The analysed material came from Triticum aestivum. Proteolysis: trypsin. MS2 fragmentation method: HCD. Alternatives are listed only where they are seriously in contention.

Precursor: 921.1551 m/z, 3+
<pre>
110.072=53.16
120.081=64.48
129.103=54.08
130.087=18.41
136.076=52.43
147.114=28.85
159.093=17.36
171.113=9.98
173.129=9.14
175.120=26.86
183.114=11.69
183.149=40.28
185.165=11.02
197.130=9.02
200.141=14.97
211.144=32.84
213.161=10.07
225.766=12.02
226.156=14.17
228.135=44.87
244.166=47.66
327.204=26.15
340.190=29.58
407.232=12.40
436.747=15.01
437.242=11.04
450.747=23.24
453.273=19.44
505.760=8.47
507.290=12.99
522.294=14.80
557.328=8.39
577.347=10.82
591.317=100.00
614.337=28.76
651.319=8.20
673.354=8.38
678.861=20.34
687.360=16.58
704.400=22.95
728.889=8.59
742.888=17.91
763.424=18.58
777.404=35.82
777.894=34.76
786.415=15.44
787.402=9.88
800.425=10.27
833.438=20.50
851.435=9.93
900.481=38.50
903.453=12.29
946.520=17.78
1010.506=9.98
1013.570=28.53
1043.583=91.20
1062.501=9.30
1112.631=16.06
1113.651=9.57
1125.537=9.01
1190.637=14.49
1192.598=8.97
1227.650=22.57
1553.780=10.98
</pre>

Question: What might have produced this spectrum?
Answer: LNVLHWHIVDEQSFPLEIPSYPK (prob. 0.85)

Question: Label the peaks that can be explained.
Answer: imm H = 110.072, imm F = 120.081, y1-H2O = 129.103, y1-NH3 = 130.087, imm Y = 136.076, y1 = 147.114, imm W = 159.093, internal PL-CO = 183.149, internal VL-CO = 185.165, a2 = 200.141, internal PL = 211.144, internal VL = 213.161, y2-H2O = 226.156, b2 = 228.135, y2 = 244.166, b3 = 327.204, internal PLE = 340.190, y3 = 407.232, b7++ = 450.747, internal PLEI = 453.273, b8++ = 507.290, y9++ = 522.294, b5 = 577.347, y5 = 591.317, b10++ = 614.337, b11++ = 678.861, y6 = 704.400, b12++ = 742.888, b6 = 763.424, b13-H2O++ = 777.404, b13-NH3++ = 777.894, b13++ = 786.415, y7 = 833.438, b14-NH3++ = 851.435, b7 = 900.481, y8 = 946.520, b8 = 1013.570, y9 = 1043.583, b9 = 1112.631, y10 = 1190.637, b13-H2O = 1553.780

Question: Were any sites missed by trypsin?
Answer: Zero missed sites.

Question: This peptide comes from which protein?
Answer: Beta-hexosaminidase (LOC123133269, A0A3B5YZC7), residues 204 to 226 (not unique: other genes encoding it, 3).

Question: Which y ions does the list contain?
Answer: y1, y2, y3, y5, y6, y7, y8, y9 and y10.